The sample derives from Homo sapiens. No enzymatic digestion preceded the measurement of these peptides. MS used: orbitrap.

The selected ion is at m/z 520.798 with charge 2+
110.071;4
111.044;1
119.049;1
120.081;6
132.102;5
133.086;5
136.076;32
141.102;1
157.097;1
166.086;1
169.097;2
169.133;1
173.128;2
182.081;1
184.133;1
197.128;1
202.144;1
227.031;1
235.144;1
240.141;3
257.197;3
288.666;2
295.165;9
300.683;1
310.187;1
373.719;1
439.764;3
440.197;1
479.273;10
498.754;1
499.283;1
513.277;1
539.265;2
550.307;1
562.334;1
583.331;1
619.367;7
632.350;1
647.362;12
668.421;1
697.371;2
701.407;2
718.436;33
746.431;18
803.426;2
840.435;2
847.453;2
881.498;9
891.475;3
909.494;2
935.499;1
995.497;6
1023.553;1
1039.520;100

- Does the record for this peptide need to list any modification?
  No, none to report.

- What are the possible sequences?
  1) RPPQPAVYL (near certain, 99%)

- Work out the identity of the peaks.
  y1 (132.102) | y2 (295.165) | b4 (479.273) | b4++ (240.141) | b5++ (288.666) | b6 (647.362) | b7 (746.431) | b7++ (373.719) | b8 (909.494) | a6 (619.367) | a7 (718.436) | a8 (881.498) | imm Y (136.076)

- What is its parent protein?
  Protein transport protein Sec24B (SEC24B, O95487), residues 673 to 681.

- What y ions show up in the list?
  y1 and y2.

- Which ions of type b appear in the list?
  b4, b5, b6, b7 and b8.

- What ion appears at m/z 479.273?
  The peak at m/z 479.273 is b4: the first 4 residues (RPPQ), charge 1+.